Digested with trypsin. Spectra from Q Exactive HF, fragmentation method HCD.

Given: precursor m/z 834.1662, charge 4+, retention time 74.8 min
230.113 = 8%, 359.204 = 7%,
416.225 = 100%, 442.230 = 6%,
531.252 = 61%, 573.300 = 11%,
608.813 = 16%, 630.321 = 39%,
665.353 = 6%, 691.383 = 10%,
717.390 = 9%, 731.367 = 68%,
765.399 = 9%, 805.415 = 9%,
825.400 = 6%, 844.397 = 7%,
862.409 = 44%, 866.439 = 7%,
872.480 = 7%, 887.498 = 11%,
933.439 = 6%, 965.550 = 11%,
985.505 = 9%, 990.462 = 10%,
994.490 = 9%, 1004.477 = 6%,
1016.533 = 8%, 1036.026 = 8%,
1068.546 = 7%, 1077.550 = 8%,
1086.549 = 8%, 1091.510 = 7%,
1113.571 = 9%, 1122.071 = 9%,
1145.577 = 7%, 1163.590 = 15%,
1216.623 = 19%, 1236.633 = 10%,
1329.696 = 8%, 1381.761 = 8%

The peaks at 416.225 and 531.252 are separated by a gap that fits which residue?
The peaks are 115.027 apart, matching aspartate (D) with residue mass 115.027.

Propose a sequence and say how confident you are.
VLNDKFGIEEALMTTVHATTATQMTVDGPSR
Certainty: 99%

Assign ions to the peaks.
y3 (359.204) | y4 (416.225) | y5 (531.252) | y6 (630.321) | y7 (731.367) | y8 (862.409) | y9 (990.462) | y10 (1091.510) | b4 (442.230) | b6 (717.390) | b8 (887.498) | b9 (1016.533) | b10 (1145.577) | b10++ (573.300) | b11 (1216.623) | b11++ (608.813) | b12 (1329.696) | b12++ (665.353) | b18++ (985.505) | b19++ (1036.026) | b20++ (1086.549) | b21++ (1122.071) | b23++ (1236.633) | y8-H2O (844.397) | b20-H2O++ (1077.550) | b21-NH3++ (1113.571) | b22-H2O++ (1163.590) | int(TQ) (230.113)

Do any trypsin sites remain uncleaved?
1, C-terminal to K5.

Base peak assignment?
m/z 416.225: y4, the last 4 residues (GPSR), charge 1+.